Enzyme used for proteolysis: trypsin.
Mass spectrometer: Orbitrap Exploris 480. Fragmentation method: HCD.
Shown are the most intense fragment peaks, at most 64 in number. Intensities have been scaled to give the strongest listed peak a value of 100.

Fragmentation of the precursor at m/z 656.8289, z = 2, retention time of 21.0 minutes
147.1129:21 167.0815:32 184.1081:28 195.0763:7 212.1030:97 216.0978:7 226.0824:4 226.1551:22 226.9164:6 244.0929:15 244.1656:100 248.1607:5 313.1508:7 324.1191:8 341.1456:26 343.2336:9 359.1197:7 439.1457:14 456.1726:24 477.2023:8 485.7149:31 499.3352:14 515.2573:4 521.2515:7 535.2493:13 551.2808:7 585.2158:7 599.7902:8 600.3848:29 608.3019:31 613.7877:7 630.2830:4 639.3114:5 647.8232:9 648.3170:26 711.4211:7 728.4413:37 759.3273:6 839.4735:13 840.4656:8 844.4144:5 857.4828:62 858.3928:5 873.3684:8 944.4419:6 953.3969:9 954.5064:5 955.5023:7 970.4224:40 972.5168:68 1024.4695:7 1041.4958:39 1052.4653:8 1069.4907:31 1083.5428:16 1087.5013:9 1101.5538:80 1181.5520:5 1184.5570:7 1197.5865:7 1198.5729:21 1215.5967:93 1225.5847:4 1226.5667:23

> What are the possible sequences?
  PNEDEQTRVPK [secure, 99%]

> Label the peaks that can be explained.
147.1129 [y1], 184.1081 [a2], 195.0763 [b2-NH3], 212.1030 [b2], 216.0978 [internal-NE-CO], 226.0824 [internal-NE-H2O], 226.1551 [y2-H2O], 244.0929 [internal-NE], 244.1656 [y2], 313.1508 [a3], 324.1191 [b3-NH3], 341.1456 [b3], 343.2336 [y3], 359.1197 [internal-NED], 439.1457 [b4-NH3], 456.1726 [b4], 477.2023 [b8-NH3(2+)], 485.7149 [b8(2+)], 499.3352 [y4], 515.2573 [internal-EQTR], 535.2493 [b9(2+)], 551.2808 [y9(2+)], 585.2158 [b5], 599.7902 [y10-NH3(2+)], 600.3848 [y5], 608.3019 [y10(2+)], 647.8232 [precursor-H2O(2+)], 648.3170 [precursor-NH3(2+)], 711.4211 [y6-NH3], 728.4413 [y6], 839.4735 [y7-H2O], 840.4656 [y7-NH3], 857.4828 [y7], 953.3969 [b8-NH3], 954.5064 [y8-H2O], 970.4224 [b8], 972.5168 [y8], 1041.4958 [a9], 1052.4653 [b9-NH3], 1069.4907 [b9], 1083.5428 [y9-H2O], 1101.5538 [y9], 1197.5865 [y10-H2O], 1198.5729 [y10-NH3], 1215.5967 [y10]